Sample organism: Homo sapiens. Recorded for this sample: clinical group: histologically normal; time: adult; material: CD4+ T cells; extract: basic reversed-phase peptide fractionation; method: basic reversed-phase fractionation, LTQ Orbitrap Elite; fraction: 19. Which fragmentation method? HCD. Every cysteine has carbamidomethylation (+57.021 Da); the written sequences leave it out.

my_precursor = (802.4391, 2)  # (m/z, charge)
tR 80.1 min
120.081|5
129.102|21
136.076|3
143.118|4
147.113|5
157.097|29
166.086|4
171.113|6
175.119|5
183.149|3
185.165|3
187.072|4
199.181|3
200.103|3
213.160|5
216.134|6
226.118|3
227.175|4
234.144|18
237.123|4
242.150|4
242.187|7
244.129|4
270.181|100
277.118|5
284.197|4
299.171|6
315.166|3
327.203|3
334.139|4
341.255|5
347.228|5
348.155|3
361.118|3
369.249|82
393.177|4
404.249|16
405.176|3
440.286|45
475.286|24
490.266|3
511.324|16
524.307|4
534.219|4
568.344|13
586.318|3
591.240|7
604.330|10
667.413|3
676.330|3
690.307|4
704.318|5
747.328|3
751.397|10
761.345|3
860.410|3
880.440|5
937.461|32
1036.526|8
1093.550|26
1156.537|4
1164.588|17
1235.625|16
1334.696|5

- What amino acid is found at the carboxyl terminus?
  The residue is lysine (K).

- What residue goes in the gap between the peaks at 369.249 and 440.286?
  The step is 71.037; alanine (A) has residue mass 71.037 and matches it.

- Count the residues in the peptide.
  Length: 16 residues.

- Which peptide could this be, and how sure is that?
  [Carbamyl]-LIVAAGVGEFEAGISK
Est. probability: 0.99

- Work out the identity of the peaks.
  147.11 y1 | 234.14 y2 | 347.23 y3 | 404.25 y4 | 475.29 y5 | 604.33 y6 | 751.40 y7 | 880.44 y8 | 937.46 y9 | 1036.53 y10 | 1093.55 y11 | 1164.59 y12 | 1235.63 y13 | 1334.70 y14 | 157.10 b1 | 270.18 b2 | 369.25 b3 | 440.29 b4 | 511.32 b5 | 568.34 b6 | 667.41 b7 | 216.13 y2-H2O | 586.32 y6-H2O | 129.10 a1 | 242.19 a2 | 341.26 a3 | 143.12 VA-CO internal | 171.11 VA internal | 185.17 IV-CO internal | 187.07 GE internal | 200.10 AAG internal | 213.16 IV internal | 242.15 VAA internal | 277.12 EF internal | 284.20 IVA internal | 299.17 VAAG internal | 334.14 GEF internal | 348.16 FEA internal | 405.18 FEAG internal | 120.08 imm. F

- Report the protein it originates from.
  Elongation factor 1-alpha 1 (EEF1A1, P68104), residues 114 to 129 (not unique: other genes encoding it, 2).